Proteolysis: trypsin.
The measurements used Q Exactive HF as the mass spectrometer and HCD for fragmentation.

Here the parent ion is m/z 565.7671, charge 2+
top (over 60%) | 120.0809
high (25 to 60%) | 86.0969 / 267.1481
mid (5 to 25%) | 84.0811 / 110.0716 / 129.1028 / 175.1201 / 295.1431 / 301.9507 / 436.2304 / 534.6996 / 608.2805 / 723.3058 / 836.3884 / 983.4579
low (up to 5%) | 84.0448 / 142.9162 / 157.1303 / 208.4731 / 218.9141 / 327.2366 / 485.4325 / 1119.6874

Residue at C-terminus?
Arginine, R.

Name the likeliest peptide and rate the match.
1. FFLN[Deamidated]GDFNR (99%)

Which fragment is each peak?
[(86.0969, "L/I immonium"), (120.0809, "F immonium"), (175.1201, "y1"), (267.1481, "a2"), (295.1431, "b2"), (436.2304, "y3"), (608.2805, "y5"), (723.3058, "y6"), (836.3884, "y7"), (983.4579, "y8")]

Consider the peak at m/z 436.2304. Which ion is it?
m/z: 436.2304 | Ion: y3 | Description: the last 3 residues (FNR), charge 1+

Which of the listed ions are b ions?
b2.

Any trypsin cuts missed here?
No, none.